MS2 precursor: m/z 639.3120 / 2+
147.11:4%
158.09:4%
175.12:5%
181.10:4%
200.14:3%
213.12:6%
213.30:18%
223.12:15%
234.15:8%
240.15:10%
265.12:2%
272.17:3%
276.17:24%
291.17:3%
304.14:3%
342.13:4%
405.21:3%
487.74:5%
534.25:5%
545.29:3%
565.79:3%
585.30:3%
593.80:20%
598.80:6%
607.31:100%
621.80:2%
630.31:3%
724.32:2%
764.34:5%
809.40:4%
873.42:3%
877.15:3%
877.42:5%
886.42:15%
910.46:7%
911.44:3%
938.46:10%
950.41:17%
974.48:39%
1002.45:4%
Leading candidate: M[Oxidation]RPLTEEETR
Conf.: confident, 99%
Mods: oxidation on M1; Formula: C51H88N16O20S; Calculated monoisotopic mass: 1276.6082 Da; Error: +1.0 ppm; Explained intensity: 60%; Taxon: Homo sapiens; Order not fixed by the main ion series: T5-E6
What each peak is:
  158.09 y1-NH3
  175.12 y1
  240.15 b2-CH4SO
  276.17 y2
  304.14 b2
  405.21 y3
  487.74 y8^2+
  534.25 y4
  565.79 y9^2+
  607.31 parent-CH4SO^2+
  630.31 parent-H2O^2+
  764.34 y6
  873.42 b7
  877.42 y7
  938.46 b8-CH4SO
  974.48 y8
  1002.45 b8

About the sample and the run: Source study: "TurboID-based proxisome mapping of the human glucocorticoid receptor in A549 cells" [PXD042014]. The sample was obtained from Homo sapiens. Sample details: strain: A549; material: cells; extract: streptavidin pull-down of biotinylated proteins. Protease used: trypsin. Run on Q Exactive HF, fragmented with HCD.